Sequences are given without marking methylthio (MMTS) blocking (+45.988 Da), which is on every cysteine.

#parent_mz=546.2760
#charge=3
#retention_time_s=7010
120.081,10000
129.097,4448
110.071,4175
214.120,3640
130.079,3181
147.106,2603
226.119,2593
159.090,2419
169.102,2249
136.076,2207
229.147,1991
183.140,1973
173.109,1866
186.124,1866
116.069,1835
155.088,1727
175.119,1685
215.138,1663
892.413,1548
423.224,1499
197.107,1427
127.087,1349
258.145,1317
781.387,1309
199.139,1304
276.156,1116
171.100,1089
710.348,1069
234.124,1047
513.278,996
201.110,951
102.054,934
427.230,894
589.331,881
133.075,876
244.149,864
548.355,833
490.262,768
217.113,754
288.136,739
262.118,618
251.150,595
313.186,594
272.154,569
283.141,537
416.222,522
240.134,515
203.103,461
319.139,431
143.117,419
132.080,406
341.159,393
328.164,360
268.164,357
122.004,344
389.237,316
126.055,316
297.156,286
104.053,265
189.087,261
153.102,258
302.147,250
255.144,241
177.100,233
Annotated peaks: 276.156 [y2], 423.224 [y3], 710.348 [y5], 781.387 [y6], 214.120 [b2], 313.186 [b3], 427.230 [b4], 258.145 [y2-H2O], 892.413 [y7-NH3], 186.124 [a2], 283.141 [int(GPQ)], 297.156 [int(PQA)], 319.139 [int(NFG)], 328.164 [int(NVN)], 102.054 [imm. E], 120.081 [imm. F], 159.090 [imm. W]
Peptide candidates:
* VNVNFGPQATWFEK [99%]
Formula: C77H109N19O21 | Calculated monoisotopic mass: 1635.8045 Da | Precursor error: +1.0 ppm | Explained intensity: 35% | Cleavages seen: 7 of 13 | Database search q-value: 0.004 | Measured neutral mass: 1635.806 Da | Order taken from the database: V1-N2, F5-Q8, T10-W11, E13-K14

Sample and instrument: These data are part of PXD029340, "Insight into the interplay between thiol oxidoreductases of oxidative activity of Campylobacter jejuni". The sample is from Campylobacter jejuni subsp. jejuni 81116. The study characterises the oxidative Dsb disulfide-bond system of Campylobacter jejuni, combining structural and biochemical work on two monomeric DsbA proteins. Comparative proteomics of periplasmic extracts compared wild-type cells with a double mutant lacking DsbA1 and C8J_1298, with three biological replicates each, to identify Dsb substrates. Recorded for this sample: strain: 81116; genome: CP000814; material: cells; extract: periplasmic proteins (osmotic shock, TCA precipitation); medium: BHI with 5% fetal bovine serum; time: 16-18 h; setting: microaerobic, 37 °C. Enzyme: trypsin. The measurements were made on Q Exactive.